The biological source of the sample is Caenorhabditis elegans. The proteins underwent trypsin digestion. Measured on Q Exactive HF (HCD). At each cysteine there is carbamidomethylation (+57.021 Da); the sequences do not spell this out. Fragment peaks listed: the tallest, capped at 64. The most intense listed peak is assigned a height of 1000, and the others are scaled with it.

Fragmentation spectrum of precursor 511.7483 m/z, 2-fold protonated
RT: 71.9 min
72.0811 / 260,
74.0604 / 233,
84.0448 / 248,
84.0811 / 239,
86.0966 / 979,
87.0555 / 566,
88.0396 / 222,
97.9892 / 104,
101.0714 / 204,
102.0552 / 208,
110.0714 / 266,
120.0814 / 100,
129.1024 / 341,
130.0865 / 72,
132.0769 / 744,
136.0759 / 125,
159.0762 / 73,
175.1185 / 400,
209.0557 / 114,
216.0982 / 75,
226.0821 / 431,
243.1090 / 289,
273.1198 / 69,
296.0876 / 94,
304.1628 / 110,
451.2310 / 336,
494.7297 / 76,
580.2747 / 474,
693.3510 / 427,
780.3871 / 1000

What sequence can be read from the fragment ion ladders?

The uncharged mass of the precursor at m/z 511.7483 (2+) is 1021.482 Da.

Here is the y series, read from the C-terminus and starting from water plus a proton (19.018):
y1 175.1185: +156.1007 = R
y2 304.1628: +129.0443 = E
y3 451.2310: +147.0682 = F
y4 580.2747: +129.0437 = E
y5 693.3510: +113.0763 = L/I
y6 780.3871: +87.0361 = S
Taking the last y ion from MH+ leaves 242.10 = a gap (could be N + Q, in either order)

Putting the steps together: <242.10>SLEFER. This is not a full sequence. I and L are not distinguished.

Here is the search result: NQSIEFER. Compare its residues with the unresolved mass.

242.10 Da is NQ, whose residues add up to 242.102.
The whole peptide comes to 1021.483 Da, against 1021.482 measured.

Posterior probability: 0.99
What each peak is: 175.12: y1 +R | 304.16: y2 +E | 451.23: y3 +F | 580.27: y4 +E | 693.35: y5 +I | 780.39: y6 +S | 243.11: b2 +NQ | 226.08: b2-NH3 | 87.06: a1 | 216.10: int(QS) | 84.04: immonium E-H2O | 86.10: immonium L/I | 101.07: immonium Q | 102.06: immonium E | 120.08: immonium F